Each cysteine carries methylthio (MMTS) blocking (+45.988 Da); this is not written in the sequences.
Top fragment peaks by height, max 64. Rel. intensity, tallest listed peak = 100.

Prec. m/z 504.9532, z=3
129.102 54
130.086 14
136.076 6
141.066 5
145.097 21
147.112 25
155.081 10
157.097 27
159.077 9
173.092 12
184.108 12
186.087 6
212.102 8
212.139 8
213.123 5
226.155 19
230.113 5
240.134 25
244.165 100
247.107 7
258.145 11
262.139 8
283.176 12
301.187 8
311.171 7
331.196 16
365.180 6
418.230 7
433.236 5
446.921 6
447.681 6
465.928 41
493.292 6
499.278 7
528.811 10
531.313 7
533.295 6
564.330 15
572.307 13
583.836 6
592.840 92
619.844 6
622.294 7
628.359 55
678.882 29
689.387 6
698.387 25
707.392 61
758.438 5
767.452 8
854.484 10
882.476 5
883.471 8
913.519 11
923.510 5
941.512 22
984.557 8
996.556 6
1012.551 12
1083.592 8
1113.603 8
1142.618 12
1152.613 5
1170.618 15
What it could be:
#1 VGTAGAAGR[Methyl]GAVLSSPK (85%)
#2 something else (15%)
PTMs: methylation on R9
Chemical formula: C64H113N21O21
Mass error: -2.8 ppm
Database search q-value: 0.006
Taxon: Marchantia polymorpha
Observed mass: 1511.838 Da
Order not shown by the fragments: G8-R9, G10-A11
Annotated peaks: 244.17 y2; 592.84 y13(2+); 707.39 y16(2+); 628.36 y14(2+); 129.10 a2; 678.88 y15(2+); 157.10 b2; 147.11 y1; 698.39 y16-H2O(2+); 240.13 b3-H2O; 145.10 TA-CO internal; 226.16 y2-H2O; 331.20 y3; 564.33 y12(2+); 130.09 y1-NH3; 173.09 TA internal; 258.15 b3; 528.81 y11(2+); 155.08 TA-H2O internal; 159.08 GT internal; 212.10 GTA-H2O internal; 883.47 b11; 311.17 b4-H2O; 418.23 y4; 531.31 y5; 499.28 prec-NH3(3+); 583.84 y13-H2O(2+); 493.29 y10(2+); 619.84 y14-NH3(2+); 230.11 GTA internal; 141.07 GT-H2O internal; 758.44 y8; 433.24 b11-H2O(2+)

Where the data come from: The sample under study is from Marchantia polymorpha. The digestion used trypsin. MS instrument: Orbitrap Exploris 480 | fragmentation: HCD.